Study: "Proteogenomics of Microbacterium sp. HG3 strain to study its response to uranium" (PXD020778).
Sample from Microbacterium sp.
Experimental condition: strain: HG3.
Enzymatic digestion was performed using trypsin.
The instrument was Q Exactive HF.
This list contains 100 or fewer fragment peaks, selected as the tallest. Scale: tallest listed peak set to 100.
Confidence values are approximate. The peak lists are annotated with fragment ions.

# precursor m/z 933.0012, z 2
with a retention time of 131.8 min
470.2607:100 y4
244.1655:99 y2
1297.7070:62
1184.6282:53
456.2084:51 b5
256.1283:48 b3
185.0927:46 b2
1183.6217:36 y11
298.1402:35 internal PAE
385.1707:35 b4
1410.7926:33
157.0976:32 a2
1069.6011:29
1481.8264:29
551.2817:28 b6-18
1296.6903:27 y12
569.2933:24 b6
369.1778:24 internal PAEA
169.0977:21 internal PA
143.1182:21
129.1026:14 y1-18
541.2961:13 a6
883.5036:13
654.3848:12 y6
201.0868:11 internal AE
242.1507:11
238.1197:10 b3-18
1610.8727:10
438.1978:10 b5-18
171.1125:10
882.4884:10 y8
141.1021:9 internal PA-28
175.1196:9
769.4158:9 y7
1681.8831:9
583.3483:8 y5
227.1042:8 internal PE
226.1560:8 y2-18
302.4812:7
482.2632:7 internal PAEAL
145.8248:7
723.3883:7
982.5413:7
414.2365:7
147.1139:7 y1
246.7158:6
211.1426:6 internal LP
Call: SPAEALLDSVLDALPEPK - firm
Modifications: none; Molecular formula: C83H137N19O29; Monoisotopic mass: 1863.9830 Da; Bonds covered: 13 of 17; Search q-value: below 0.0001; Observed mass: 1863.988 Da